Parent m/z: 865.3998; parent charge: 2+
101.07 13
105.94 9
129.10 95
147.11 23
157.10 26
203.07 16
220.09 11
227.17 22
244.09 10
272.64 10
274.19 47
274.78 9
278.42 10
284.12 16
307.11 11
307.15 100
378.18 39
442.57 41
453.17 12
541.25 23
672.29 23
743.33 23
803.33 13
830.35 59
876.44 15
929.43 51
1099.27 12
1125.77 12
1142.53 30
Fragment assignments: 147.11 y1 +K, 307.15 y2 +C[Carbamidomethyl], 378.18 y3 +A, 541.25 y4 +Y, 672.29 y5 +M, 743.33 y6 +A, 830.35 y7 +S, 929.43 y8 +V, 1142.53 y11 +GGV, 157.10 b2 +GV, 129.10 a2, 203.07 int SD, 244.09 int DQ, 101.07 Q immonium
Candidate peptides:
- GVSDQTGGVVSAMYAC[Carbamidomethyl]K (99%)
Chemical formula: C71H116N20O26S2 | Precursor error: +2.3 ppm | Bonds covered: 10 of 16 | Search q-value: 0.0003 | Neutral mass: 1728.785 Da | Order taken from the database: G1-V2, S3-T6, G7-V9

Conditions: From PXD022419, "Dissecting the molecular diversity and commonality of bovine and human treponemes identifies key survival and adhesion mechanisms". Sample details: material: cell pellet. Peptides were generated by digestion with trypsin. Acquisition instrument: Q Exactive.